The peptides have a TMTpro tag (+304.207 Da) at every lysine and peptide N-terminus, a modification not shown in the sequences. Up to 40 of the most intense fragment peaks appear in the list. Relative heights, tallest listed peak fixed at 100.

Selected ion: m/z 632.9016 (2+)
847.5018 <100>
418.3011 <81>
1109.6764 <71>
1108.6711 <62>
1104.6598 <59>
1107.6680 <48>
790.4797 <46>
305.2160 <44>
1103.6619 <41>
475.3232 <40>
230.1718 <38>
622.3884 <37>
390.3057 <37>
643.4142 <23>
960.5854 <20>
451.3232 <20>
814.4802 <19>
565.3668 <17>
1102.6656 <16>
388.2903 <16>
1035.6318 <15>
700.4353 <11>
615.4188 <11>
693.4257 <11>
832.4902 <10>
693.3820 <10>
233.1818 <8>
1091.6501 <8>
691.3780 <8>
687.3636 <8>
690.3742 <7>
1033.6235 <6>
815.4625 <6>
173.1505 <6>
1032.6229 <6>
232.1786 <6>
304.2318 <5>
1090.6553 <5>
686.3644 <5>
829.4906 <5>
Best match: LGPAGNK
Est. probability: 0.99
Formula: C44[13C]14H99N11[15N]4O15; Error: +7.1 ppm; Share of listed intensity explained: 50%; Bonds covered: 6 of 6; From protein: Protein kinase C (Prkca, Q4VA93); Order not fixed by the main ion series: none
Peak annotations: tag ion (305.2160), a1 (390.3057), b1 (418.3011), y1 (451.3232), b2 (475.3232), y2 (565.3668), a4 (615.4188), y3 (622.3884), b4 (643.4142), y4 (693.4257), b5 (700.4353), y5 (790.4797), b6 (814.4802), y6 (847.5018)

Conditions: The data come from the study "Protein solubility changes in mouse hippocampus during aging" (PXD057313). The biological source of the sample is Mus musculus. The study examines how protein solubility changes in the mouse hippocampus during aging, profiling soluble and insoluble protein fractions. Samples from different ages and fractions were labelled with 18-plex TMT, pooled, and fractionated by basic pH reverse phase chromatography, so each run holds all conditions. The sample: run type: fraction series; material: hippocampus; fraction: 7. Proteins were cut into peptides with trypsin. Measured on Orbitrap Exploris 480 (HCD).